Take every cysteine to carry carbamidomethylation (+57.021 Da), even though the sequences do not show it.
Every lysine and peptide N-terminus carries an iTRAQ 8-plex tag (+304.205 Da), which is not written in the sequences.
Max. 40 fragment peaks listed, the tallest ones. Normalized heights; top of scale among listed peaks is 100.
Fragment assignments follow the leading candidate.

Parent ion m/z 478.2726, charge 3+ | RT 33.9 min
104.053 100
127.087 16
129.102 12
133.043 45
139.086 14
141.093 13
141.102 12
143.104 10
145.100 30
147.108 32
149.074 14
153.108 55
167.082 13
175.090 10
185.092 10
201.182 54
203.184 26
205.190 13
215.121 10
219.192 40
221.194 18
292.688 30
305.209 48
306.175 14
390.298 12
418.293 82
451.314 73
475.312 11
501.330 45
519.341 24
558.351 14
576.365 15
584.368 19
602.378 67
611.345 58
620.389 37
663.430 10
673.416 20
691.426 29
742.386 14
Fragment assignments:
| m/z | ion |
|---|---|
| 451.314 | y1 +K |
| 611.345 | y2 +C |
| 306.175 | y2(2+) |
| 742.386 | y3 +M |
| 418.293 | b1 +L |
| 519.341 | b2 +T |
| 620.389 | b3 +T |
| 691.426 | b4 +A |
| 501.330 | b2-18 |
| 602.378 | b3-18 |
| 673.416 | b4-18 |
| 390.298 | a1 |
| 663.430 | a4 |
| 104.053 | M immonium |
| 133.043 | C(cam) immonium |
| 305.209 | tag ion |
Putative IDs:
  LTTAMCK [0.99]
Chemical formula: C47[13C]14H109N15[15N]2O17S2
Precursor error: -5.5 ppm
Explained intensity: 58%
Order not fixed by the main ion series: none

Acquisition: The specimen is from Capra hircus. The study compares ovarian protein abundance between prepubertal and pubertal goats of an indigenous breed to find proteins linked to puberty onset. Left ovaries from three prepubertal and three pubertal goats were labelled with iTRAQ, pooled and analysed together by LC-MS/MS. Conditions of this sample: strain: Anhui white goat; material: ovary; itraq mix: prepubertal and pubertal ovaries. The digestion used trypsin. Measurements were performed with Q Exactive HF as the instrument.